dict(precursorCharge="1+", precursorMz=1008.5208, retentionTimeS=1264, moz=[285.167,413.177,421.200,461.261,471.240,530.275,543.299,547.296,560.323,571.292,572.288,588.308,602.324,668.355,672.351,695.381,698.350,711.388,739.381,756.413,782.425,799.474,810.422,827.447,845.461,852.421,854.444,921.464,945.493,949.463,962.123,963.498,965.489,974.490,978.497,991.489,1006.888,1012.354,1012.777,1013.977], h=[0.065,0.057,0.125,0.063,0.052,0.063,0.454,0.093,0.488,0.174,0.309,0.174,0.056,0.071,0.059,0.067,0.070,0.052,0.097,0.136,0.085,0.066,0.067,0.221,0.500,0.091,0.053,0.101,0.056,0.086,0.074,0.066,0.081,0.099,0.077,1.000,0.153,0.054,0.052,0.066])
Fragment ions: 285.167: b2, 421.200: y4, 471.240: b4-H2O, 560.323: a5, 571.292: b5-NH3, 588.308: b5, 668.355: b6-NH3, 739.381: b7-NH3, 756.413: b7, 810.422: b8-NH3, 827.447: b8, 852.421: y8, 991.489: parent-NH3
Rank 1: RQGFVPAAY
P(correct): 0.99
PTMs: none; Chemical formula: C47H69N13O12; Precursor mass error: -5.3 ppm; Matched intensity: 48%; Backbone bonds with an ion: 5 of 8; From protein: Spectrin alpha chain, non-erythrocytic 1 (SPTAN1, Q13813); Protein positions: 1012-1020; Observed mass: 1007.514 Da; Residues the ladder does not order: G3-V5, P6-A7

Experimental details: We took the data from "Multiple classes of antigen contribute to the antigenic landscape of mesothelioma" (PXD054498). Species: Homo sapiens. Sample conditions: material: pleural effusion cells; clinical group: epithelioid malignant pleural mesothelioma; extract: HLA class I peptides (W6/32 immunoprecipitation). No digest: the peptides were measured without adding a protease. The data come from Bruker Daltonics timsTOF series.